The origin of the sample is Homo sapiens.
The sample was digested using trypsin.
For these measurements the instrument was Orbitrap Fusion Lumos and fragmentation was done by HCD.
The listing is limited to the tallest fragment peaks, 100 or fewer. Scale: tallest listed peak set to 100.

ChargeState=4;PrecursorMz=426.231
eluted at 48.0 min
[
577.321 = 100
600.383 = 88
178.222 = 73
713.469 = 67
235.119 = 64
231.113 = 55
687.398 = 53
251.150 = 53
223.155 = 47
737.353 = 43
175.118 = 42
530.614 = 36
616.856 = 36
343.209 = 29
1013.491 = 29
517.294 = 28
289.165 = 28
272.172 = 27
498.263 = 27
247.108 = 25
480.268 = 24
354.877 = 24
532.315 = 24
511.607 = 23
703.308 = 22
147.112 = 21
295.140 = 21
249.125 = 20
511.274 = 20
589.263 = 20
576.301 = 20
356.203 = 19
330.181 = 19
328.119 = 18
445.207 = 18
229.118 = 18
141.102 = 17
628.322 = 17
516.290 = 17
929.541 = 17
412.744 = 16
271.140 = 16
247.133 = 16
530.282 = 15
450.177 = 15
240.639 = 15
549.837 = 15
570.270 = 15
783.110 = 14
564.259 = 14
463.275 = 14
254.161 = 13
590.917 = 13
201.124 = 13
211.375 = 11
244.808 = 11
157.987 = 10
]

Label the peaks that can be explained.
y_1 at 175.12 | y_4^2 at 240.64 | y_2-H2O at 254.16 | y_2 at 272.17 | y_5^2 at 289.17 | y_3 at 343.21 | y_4 at 480.27 | y_12^3 at 530.28 | y_5 at 577.32 | y_9^2 at 628.32 | y_6 at 737.35 | y_8 at 1013.49

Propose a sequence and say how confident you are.
LPHVK[GG]YIC[Carbamidomethyl]PHAPR
Probability correct: 0.99

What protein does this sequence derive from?
Acyl-protein thioesterase 2 (LYPLA2, O95372), residues 49 to 61.

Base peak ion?
m/z 577.321 represents y_5, namely the last 5 residues (PHAPR), charge 1+.

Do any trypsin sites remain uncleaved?
Missed cleavages: none.